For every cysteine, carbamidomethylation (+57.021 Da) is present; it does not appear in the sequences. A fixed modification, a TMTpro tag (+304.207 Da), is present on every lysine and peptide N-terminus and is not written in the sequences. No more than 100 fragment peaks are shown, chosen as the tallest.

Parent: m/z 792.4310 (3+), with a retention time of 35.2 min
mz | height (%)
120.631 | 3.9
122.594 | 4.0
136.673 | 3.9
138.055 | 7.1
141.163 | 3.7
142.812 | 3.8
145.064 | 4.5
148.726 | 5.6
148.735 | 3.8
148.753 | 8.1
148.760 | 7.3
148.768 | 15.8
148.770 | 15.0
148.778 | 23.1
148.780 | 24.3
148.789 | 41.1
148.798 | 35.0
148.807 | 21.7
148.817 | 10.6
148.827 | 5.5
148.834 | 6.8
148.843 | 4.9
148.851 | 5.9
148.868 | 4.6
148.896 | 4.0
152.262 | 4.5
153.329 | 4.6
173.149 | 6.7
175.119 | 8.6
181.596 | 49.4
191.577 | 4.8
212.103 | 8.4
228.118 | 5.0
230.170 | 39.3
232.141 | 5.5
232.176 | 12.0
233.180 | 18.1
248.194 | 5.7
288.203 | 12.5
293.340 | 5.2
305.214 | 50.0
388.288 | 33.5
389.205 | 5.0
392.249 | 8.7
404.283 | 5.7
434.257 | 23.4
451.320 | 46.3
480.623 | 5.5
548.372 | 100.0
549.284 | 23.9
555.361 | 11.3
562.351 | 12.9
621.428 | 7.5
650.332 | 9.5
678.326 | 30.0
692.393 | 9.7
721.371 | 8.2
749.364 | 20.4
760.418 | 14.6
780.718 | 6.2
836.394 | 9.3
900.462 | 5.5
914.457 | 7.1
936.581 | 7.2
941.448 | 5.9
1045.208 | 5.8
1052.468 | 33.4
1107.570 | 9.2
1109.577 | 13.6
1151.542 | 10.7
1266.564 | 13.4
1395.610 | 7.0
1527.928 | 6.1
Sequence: EDEASTDVDEKPK (confidence 99%)
Modified residues: only the fixed ones
Explained intensity: 39%
Source protein: Monocarboxylate transporter 1 (Slc16a1, P53986)
Location: 457-469
Protein's organism: Mus musculus
Neutral mass: 2374.271 Da
Peak identities: 305.214 whole tag; 434.257 b1; 451.320 y1; 548.372 y2; 549.284 b2; 555.361 y4^2+; 650.332 a3; 678.326 b3; 721.371 a4; 749.364 b4; 836.394 b5; 914.457 b11^2+; 1052.468 b7; 1151.542 b8; 1266.564 b9; 1395.610 b10

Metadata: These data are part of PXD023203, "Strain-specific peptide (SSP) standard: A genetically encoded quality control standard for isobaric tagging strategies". Biological source: Mus musculus. Sample details: material: liver; mixed channels: liver from 8 mouse strains (129S1/SvImJ, A/J, C57BL/6J, CAST/EiJ, NOD/ShiLtJ, NZO/HlLtJ, PWK/PhJ, WSB/EiJ). Cleaved with trypsin. Mass spectrometer Orbitrap Eclipse, fragmentation HCD.